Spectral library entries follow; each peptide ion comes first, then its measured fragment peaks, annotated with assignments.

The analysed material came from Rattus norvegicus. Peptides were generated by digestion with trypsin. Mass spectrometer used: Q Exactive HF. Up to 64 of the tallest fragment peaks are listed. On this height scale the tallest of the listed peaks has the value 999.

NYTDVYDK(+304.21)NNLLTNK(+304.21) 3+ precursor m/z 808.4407
110.071 | 128; 136.076 | 393 [imm(Y)]; 138.055 | 58; 146.060 | 59; 175.119 | 67; 217.082 | 55 [int TD]; 230.170 | 174; 232.177 | 61
233.092 | 102; 233.180 | 87; 250.119 | 641 [a2]; 261.087 | 62 [b2-NH3]; 278.114 | 342 [b2]; 305.214 | 264 [cleaved tag]; 316.151 | 63 [int TDV]; 323.225 | 218
348.257 | 74; 362.135 | 77 [b3-NH3]; 369.224 | 111; 379.161 | 96 [b3]; 380.146 | 59 [int YTD]; 388.288 | 280; 451.320 | 402 [y1]; 459.151 | 53
476.178 | 71 [b4-H2O]; 477.160 | 60 [b4-NH3]; 494.188 | 201 [b4]; 548.336 | 99 [y2-NH3]; 548.373 | 56; 565.363 | 432 [y2]; 593.256 | 87 [b5]; 649.385 | 57 [y3-NH3]
662.378 | 58 [int DK(+304.21)N]; 666.411 | 999 [y3]; 711.400 | 123 [int YDK(+304.21)]; 761.485 | 60 [y4-H2O]; 776.418 | 104 [int DK(+304.21)NN]; 779.495 | 745 [y4]; 825.440 | 89 [int YDK(+304.21)N]; 889.505 | 91
892.578 | 168 [y5]; 925.494 | 56; 939.485 | 131; 1006.622 | 91 [y6]; 1023.080 | 58 [y12 2+]; 1052.570 | 153; 1120.665 | 78 [y7]; 1153.581 | 63
1254.627 | 53; 1266.667 | 78; 1454.745 | 229; 1459.778 | 74; 1552.965 | 152 [y8]; 1615.903 | 534; 1667.994 | 170 [y9]; 1670.923 | 66
1673.935 | 57; 1813.034 | 117 [y10-H2O]; 1831.058 | 235 [y10]; 1930.128 | 57 [y11]; 2128.179 | 66 [y13-H2O]; 2145.199 | 91; 2261.236 | 314; 2265.252 | 229
Estimated probability: 0.99